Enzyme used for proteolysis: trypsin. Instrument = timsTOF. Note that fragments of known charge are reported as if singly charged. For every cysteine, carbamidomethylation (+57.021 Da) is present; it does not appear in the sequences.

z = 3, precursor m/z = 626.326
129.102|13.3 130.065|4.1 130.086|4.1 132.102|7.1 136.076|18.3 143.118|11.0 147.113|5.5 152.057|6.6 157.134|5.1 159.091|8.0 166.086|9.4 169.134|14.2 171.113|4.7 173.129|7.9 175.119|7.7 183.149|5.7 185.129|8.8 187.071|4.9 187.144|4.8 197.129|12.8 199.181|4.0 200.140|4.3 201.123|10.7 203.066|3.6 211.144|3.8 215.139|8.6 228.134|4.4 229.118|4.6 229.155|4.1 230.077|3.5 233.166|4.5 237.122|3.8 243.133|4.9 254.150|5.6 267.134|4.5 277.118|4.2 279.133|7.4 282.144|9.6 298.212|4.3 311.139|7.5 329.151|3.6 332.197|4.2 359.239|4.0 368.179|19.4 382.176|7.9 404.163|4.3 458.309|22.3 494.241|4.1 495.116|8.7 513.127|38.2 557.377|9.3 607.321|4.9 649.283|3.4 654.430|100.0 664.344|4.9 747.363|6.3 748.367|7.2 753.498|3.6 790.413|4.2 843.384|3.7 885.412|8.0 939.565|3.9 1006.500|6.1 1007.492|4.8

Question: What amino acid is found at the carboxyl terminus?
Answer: R = arginine.

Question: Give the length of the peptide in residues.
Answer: 18 residues in total.

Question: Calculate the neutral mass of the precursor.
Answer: 1875.956 Da = 3 × (m/z − 1.00728).

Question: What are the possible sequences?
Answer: SDFGLESTTGEVPVVAIR - 99%

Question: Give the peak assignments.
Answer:
175.119: y1
203.066: b2
359.239: y3
458.309: y4
557.377: y5
649.283: b6
654.430: y6
753.498: y7
939.565: y9

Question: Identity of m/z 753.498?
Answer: The ion y7 accounts for m/z 753.498: the last 7 residues (VPVVAIR), charge 1+.